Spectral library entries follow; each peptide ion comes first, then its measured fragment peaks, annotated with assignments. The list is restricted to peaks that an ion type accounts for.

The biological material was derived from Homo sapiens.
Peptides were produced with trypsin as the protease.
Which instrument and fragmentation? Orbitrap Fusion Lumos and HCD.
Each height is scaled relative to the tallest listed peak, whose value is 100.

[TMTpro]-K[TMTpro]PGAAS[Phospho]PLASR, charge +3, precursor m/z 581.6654
mz[158.092]=11 <y1-NH3>
mz[175.119]=41 <y1>
mz[245.124]=11 <y2-NH3>
mz[262.151]=18 <y2>
mz[282.181]=9 <internal-PLA>
mz[305.214]=64 <intact tag>
mz[333.188]=15 <y3>
mz[369.262]=43 <b1(2+)>
mz[446.299]=9 <b3(2+)>
mz[481.817]=14 <b4(2+)>
mz[526.298]=8 <y5-NH3>
mz[543.325]=100 <y5>
mz[551.847]=28 <b6-H3PO4(2+)>
mz[552.348]=37 <b6-H3PO4(2+) M+1>
mz[737.516]=8 <b1>
mz[908.493]=76 <y10-H3PO4>
Posterior probability: 99%